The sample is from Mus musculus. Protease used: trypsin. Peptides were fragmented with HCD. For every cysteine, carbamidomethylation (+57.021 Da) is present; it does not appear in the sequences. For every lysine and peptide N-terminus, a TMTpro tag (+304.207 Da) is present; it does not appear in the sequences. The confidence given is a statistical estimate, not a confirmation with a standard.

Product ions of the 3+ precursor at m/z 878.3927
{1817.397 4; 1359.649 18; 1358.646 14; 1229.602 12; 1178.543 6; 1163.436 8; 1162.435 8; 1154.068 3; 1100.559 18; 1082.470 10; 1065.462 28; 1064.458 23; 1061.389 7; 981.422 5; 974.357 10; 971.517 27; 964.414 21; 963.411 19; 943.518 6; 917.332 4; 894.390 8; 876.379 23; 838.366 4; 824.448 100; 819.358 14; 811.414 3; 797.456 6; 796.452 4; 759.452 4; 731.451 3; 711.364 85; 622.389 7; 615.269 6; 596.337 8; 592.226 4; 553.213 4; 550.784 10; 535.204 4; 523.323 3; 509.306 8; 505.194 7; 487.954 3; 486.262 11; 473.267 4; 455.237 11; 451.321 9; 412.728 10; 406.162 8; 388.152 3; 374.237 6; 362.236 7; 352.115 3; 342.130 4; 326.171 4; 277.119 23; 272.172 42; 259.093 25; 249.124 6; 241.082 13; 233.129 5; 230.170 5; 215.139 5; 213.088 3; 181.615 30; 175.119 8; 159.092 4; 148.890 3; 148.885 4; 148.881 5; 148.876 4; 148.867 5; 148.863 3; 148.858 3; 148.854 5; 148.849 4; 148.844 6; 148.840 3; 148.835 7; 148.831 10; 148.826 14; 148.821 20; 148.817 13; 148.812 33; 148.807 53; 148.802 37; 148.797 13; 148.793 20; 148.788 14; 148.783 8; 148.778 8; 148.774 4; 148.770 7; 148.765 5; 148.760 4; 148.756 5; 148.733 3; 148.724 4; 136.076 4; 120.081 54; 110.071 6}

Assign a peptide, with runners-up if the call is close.
- GFSDIFEEEITSGGFCGGS[+79.9663]PR | 99%

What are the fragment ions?
120.081 imm. F, 175.119 y1, 215.139 int. IT, 241.082 int. EE-H2O, 249.124 int. FE-CO, 259.093 int. EE, 272.172 y2, 277.119 int. FE, 362.236 b1, 388.152 int. FEE-H2O, 406.162 int. FEE, 455.237 y5-H3PO4, 509.306 b2, 535.204 y5-H2O, 553.213 y5, 596.337 b3, 615.269 y6-H3PO4, 711.364 b4, 796.452 a5, 819.358 y8-H3PO4, 824.448 b5, 876.379 y9-H3PO4, 917.332 y8, 943.518 a6, 963.411 y10-H3PO4, 964.414 y10-H3PO4 M+1, 971.517 b6, 974.357 y9, 1061.389 y10, 1064.458 y11-H3PO4, 1065.462 y11-H3PO4 M+1, 1100.559 b7, 1162.435 y11, 1163.436 y11 M+1, 1229.602 b8, 1358.646 b9, 1359.649 b9 M+1

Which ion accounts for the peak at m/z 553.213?
mz=553.213; ion=y5; description=the last 5 residues (GGSPR), charge 1+

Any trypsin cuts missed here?
None present.